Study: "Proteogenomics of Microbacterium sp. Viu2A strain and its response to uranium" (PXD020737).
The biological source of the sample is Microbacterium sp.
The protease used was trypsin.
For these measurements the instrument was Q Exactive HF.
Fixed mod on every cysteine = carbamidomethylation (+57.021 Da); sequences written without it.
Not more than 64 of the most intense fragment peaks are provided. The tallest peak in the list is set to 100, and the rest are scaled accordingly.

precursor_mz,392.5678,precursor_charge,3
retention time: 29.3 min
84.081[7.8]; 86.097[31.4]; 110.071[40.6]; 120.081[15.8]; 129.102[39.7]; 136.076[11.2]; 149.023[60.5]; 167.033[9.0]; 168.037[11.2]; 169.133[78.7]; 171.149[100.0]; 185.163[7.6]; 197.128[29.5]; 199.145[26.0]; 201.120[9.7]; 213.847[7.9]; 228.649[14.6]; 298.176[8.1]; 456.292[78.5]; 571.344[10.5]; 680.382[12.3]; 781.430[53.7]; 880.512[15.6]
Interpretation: VVPVTSHPLAR
Assignment confidence: fairly high, 90%
Elemental formula: C53H90N16O14
Calculated monoisotopic mass: 1174.6822 Da
Explained intensity: 70%
Stretches of unproven order: P3-V4, S6-H7, P8-R11
Annotated peaks: Imm-L/I (86.097), Imm-H (110.071), internal-VP-CO (169.133), a2 (171.149), internal-VP (197.128), b2 (199.145), y4(2+) (228.649), internal-PVT (298.176), y4 (456.292), y6 (680.382), y7 (781.430)